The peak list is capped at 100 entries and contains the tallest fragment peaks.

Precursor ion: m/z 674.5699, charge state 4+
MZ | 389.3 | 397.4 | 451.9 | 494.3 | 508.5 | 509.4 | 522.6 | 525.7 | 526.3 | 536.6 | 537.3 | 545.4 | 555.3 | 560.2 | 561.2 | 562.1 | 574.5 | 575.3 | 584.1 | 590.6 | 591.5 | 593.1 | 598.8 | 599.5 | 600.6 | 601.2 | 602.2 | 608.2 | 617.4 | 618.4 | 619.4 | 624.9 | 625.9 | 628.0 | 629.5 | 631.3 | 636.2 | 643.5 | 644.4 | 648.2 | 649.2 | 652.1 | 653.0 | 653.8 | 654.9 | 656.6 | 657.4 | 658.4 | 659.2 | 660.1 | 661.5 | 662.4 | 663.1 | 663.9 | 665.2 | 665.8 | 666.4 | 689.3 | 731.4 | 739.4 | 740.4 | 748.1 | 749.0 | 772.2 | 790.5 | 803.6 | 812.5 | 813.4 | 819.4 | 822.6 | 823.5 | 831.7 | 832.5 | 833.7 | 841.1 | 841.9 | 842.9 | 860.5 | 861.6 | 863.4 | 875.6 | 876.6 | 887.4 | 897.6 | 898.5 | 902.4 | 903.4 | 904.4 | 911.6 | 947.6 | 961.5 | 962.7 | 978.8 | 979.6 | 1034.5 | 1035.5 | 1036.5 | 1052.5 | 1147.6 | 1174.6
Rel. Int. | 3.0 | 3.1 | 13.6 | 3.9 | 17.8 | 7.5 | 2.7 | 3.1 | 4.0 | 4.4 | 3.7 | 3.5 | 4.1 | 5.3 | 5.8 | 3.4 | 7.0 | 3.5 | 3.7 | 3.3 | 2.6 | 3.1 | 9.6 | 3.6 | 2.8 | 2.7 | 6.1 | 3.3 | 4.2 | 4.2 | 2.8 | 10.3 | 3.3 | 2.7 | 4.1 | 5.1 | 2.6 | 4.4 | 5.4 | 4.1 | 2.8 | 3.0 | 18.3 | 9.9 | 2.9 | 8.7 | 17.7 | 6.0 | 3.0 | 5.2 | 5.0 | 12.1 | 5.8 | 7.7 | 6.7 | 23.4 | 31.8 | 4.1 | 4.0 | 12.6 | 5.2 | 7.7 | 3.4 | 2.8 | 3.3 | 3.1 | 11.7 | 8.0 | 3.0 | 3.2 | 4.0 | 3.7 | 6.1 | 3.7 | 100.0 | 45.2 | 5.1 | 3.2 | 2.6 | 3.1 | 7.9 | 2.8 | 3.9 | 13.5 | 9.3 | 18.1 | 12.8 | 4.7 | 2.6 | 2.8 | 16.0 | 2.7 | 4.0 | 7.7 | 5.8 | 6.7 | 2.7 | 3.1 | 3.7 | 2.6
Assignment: KDPDVLAYLGEENAYTEHVMADSK
Certainty: 0.90
Other contenders: nothing close
Modifications: none
Matched intensity: 35%
Bond coverage: 6 of 23
Protein's organism: Ceratopteris richardii
Neutral mass: 2694.250 Da
Order not fixed by the main ion series: K1-V5, L6-A7, N13-K24
Marked peaks: 451.9 -> b8 2+; 508.5 -> b9 2+; 555.3 -> b5; 598.8 -> y16 3+; 653.0 -> y17 3+; 665.8 -> b12 2+; 739.4 -> b7; 740.4 -> b7 13C; 812.5 -> y14 2+; 841.1 -> y15 2+; 897.6 -> y16 2+; 902.4 -> b8; 903.4 -> b8 13C

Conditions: The material is from Ceratopteris richardii. Sample conditions: run type: fraction series; material: frond extract; extract: native extract, size exclusion chromatography. Protease: trypsin. Instrument of acquisition: Orbitrap Fusion. The fragment scans are low resolution (about ±0.5 m/z).